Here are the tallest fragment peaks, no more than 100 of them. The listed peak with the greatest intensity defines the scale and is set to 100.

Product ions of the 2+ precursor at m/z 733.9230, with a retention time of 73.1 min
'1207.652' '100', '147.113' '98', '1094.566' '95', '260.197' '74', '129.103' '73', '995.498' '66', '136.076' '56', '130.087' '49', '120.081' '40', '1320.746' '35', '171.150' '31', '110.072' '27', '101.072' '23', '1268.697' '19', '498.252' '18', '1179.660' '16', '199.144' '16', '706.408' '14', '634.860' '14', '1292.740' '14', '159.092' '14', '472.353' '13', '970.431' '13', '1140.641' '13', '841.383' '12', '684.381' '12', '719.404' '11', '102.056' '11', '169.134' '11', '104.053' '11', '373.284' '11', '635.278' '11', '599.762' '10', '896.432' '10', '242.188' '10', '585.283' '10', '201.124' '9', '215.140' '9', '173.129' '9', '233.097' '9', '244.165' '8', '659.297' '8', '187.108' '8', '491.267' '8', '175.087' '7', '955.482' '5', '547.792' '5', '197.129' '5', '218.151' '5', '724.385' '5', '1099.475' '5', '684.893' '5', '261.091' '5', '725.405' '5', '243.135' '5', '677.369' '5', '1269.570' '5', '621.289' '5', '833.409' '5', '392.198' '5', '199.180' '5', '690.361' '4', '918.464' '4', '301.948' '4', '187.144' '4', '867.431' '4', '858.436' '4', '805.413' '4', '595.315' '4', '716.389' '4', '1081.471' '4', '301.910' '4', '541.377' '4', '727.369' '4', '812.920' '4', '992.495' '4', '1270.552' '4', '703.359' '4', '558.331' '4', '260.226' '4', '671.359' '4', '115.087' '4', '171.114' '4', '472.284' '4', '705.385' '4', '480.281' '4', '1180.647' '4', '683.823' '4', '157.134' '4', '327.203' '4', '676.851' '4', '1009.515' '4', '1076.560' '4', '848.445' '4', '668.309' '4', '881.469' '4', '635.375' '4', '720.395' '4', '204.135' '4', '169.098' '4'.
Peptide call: VVQSFRYDVILK - very high
Elemental formula: C69H111N17O18
Precursor error: +1.5 ppm
Bonds covered: 7 of 11
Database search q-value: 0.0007
Protein: Mitochondrial transcription rescue factor 1 (Mtres1, Q9CQF4)
Location: 138-149
Taxon: Mus musculus
Observed mass: 1465.831 Da
Annotated peaks: 101.072 is imm. Q; 120.081 is imm. F; 129.103 is y1-H2O; 130.087 is y1-NH3; 136.076 is imm. Y; 147.113 is y1; 171.150 is a2; 199.144 is b2; 242.188 is y2-H2O; 260.197 is y2; 327.203 is b3; 373.284 is y3; 472.353 is y4; 498.252 is b8(2+); 547.792 is b9(2+); 595.315 is b10-H2O(2+); 634.860 is y10(2+); 684.381 is y11(2+); 725.405 is prec-NH3(2+); 995.498 is b8; 1076.560 is b9-H2O; 1094.566 is b9; 1140.641 is y9; 1179.660 is a10; 1207.652 is b10; 1268.697 is y10; 1292.740 is a11; 1320.746 is b11

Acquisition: Sample species: Mus musculus. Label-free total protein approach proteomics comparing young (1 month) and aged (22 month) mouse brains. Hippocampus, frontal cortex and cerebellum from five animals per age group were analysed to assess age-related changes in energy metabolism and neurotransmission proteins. Recorded for this sample: strain: C57BL/10J; extract: SDS lysate, MED FASP LysC and trypsin digest. The digesting enzyme was trypsin. Instrument: Q Exactive HF (fragmentation by HCD).